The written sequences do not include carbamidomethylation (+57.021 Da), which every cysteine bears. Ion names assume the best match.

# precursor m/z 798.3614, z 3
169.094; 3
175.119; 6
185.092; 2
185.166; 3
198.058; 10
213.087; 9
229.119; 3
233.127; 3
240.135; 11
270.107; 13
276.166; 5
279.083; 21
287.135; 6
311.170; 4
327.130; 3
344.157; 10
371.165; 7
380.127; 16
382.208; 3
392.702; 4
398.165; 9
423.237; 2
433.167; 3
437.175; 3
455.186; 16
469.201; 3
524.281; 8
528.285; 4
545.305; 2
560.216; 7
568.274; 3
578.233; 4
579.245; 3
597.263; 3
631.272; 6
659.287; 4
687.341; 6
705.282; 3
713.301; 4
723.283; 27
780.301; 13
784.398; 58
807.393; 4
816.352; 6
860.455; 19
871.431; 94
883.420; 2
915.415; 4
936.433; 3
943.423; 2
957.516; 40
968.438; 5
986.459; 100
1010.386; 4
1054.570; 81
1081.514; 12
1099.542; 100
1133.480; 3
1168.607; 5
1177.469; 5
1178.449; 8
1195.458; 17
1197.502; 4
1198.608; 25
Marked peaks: 175.119 [y1 +R], 276.166 [y2 +T], 423.237 [y3 +F], 524.281 [y4 +T], 687.341 [y5 +Y], 784.398 [y6 +P], 392.702 [y6++], 871.431 [y7 +S], 986.459 [y8 +D], 1099.542 [y9 +L], 1198.608 [y10 +V], 279.083 [b2 +M[+15.9949]M], 380.127 [b3 +T], 578.233 [b5 +PT], 1010.386 [b9], 968.438 [y8-H2O], 560.216 [b5-H2O], 723.283 [b6-H2O], 780.301 [b7-H2O], 1177.469 [b11-H2O], 1178.449 [b11-NH3], 185.092 [int. SP], 213.087 [int. PD], 229.119 [int. LD], 270.107 [int. GPD], 327.130 [int. GPDG], 398.165 [int. PDGQ], 631.272 [int. PTYGPD]
Ranking:
  M[+15.9949]MTPTYGPDGQVLDSPYTFTR: 65%
  MM[+15.9949]TPTYGPDGQVLDSPYTFTR: 35%
The fragments leave the site open.
Protein: Glycoside hydrolase family 125 protein (SMACR_07631, A0A8S8ZT88)
Observed mass: 2392.062 Da
Probable co-eluting peptide: AAPAAGGDAGPLEM[+15.9949]NPPPAFIQER, 3+, precursor 798.39. Ions: 240.135 [b3], 311.170 [b4], 382.208 [b5], 545.305 [y4], 860.455 [y7], 957.516 [y8], 1054.570 [y9], 1168.607 [y10]

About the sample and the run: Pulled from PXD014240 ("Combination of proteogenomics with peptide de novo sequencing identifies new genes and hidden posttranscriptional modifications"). The sample was sourced from Sordaria macrospora. Sample conditions: strain: R19027 (wild type); genotype: wild type; genome: PRJNA391581; material: mycelium; time: 7 days; medium: BMM liquid medium; method: trypsin digestion, pH 8. The proteins had been digested by trypsin.